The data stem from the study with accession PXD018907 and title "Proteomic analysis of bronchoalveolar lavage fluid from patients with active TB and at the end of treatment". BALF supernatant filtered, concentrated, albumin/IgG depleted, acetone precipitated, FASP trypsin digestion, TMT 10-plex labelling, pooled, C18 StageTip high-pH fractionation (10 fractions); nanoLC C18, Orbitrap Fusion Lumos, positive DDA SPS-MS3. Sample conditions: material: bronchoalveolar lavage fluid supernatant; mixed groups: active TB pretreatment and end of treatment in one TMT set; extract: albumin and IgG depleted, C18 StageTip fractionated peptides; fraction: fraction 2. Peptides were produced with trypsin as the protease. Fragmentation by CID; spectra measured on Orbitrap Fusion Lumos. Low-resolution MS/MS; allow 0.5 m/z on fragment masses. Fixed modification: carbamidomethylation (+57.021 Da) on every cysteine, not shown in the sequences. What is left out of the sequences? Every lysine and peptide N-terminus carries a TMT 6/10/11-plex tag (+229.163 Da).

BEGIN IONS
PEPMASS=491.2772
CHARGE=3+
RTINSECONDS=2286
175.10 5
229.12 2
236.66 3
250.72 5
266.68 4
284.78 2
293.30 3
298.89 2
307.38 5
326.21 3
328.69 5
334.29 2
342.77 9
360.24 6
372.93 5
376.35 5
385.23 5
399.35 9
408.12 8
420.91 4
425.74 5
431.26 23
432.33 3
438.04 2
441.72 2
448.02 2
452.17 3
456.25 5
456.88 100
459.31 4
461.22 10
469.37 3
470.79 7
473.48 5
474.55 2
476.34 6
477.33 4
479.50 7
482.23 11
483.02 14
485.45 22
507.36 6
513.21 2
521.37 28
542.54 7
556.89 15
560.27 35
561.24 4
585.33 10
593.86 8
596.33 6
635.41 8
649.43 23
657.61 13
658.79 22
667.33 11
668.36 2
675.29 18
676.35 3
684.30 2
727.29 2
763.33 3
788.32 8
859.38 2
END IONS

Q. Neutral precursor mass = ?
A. Using (m/z − 1.00728) × 3, the mass is 1470.810 Da.

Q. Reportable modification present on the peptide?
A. No, nothing to report.

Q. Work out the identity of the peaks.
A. {"175.10": "y1", "342.77": "b4 2+", "360.24": "y3", "399.35": "b5 2+", "431.26": "y4", "432.33": "y4 M+1", "456.88": "b6 2+", "482.23": "b2-H2O", "485.45": "p-H2O 3+", "521.37": "b7 2+", "556.89": "b8 2+", "560.27": "y5", "561.24": "y5 M+1", "585.33": "b9 2+ or a3", "596.33": "b3-NH3", "649.43": "b10 2+", "667.33": "b4-NH3", "668.36": "b4-NH3 M+1", "675.29": "y6", "676.35": "y6 M+1", "684.30": "b4", "788.32": "y7", "859.38": "y8"}

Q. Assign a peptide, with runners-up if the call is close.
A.
#1 RNLALDEAGQR (prob. 99%)

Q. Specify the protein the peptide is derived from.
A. Plasma membrane ascorbate-dependent reductase CYBRD1 (CYBRD1, Q53TN4), residues 273 to 283.